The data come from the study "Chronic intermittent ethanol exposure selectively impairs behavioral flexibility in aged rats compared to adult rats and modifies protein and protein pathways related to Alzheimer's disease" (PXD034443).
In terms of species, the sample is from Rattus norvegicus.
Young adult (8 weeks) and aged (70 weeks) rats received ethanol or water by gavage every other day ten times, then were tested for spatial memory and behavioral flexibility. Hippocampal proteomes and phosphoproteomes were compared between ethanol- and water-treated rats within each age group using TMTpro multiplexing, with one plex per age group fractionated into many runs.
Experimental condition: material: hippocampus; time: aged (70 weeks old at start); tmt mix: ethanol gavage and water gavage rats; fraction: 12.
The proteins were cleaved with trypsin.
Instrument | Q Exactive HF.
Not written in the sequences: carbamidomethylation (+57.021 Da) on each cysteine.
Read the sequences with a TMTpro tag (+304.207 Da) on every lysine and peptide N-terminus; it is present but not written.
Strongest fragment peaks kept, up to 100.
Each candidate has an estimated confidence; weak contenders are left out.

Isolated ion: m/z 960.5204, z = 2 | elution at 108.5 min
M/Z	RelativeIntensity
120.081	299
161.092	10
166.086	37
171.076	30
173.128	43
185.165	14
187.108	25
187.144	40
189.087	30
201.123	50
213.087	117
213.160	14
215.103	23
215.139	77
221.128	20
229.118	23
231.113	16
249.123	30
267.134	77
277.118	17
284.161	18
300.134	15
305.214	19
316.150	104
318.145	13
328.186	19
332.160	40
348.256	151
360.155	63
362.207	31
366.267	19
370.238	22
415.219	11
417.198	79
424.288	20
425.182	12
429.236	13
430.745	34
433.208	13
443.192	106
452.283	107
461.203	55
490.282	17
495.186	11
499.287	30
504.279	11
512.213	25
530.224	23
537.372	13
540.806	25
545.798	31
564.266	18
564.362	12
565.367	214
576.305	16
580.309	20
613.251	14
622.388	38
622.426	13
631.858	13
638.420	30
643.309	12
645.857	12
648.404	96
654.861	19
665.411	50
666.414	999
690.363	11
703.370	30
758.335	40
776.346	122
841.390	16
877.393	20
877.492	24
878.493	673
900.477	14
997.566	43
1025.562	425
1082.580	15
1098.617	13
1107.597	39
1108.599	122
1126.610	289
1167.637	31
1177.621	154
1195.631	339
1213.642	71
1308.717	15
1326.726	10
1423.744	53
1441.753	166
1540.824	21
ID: FLTPDFTSLDVLTF [99%]
Modified residues: only the fixed ones; Formula: C86[13C]7H139N15[15N]2O26; Share of listed intensity explained: 78%; Bonds covered: 12 of 13; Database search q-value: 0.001; Neutral mass: 1919.026 Da; Specificity: one end was not made by the enzyme
Ions assigned:
166.086 → y1+
267.134 → y2+
452.283 → b1+
565.367 → b2+
666.414 → b3+
878.493 → b5+
1025.562 → b6+
1126.610 → b7+
1213.642 → b8+
1326.726 → b9+
1441.753 → b10+
1540.824 → b11+
249.123 → y2-H2O+
362.207 → y3-H2O+
576.305 → y5-H2O+
648.404 → b3-H2O+
1108.599 → b7-H2O+
1195.631 → b8-H2O+
1308.717 → b9-H2O+
1423.744 → b10-H2O+
424.288 → a1+
537.372 → a2+
638.420 → a3+
997.566 → a6+
1098.617 → a7+
161.092 → TS-CO internal
171.076 → TS-H2O internal
173.128 → SL-CO internal
185.165 → VL-CO internal
187.108 → DV-CO internal
187.144 → LT-CO internal
189.087 → TS internal
201.123 → SL internal
213.087 → PD internal
213.160 → VL internal
215.103 → DV internal
215.139 → LT internal
229.118 → LD internal
316.150 → SLD internal
328.186 → LDV internal
360.155 → PDF internal
415.219 → SLDV internal
417.198 → TSLD internal
429.236 → DVLT internal
461.203 → TPDF internal
120.081 → immonium F
305.214 → tag ion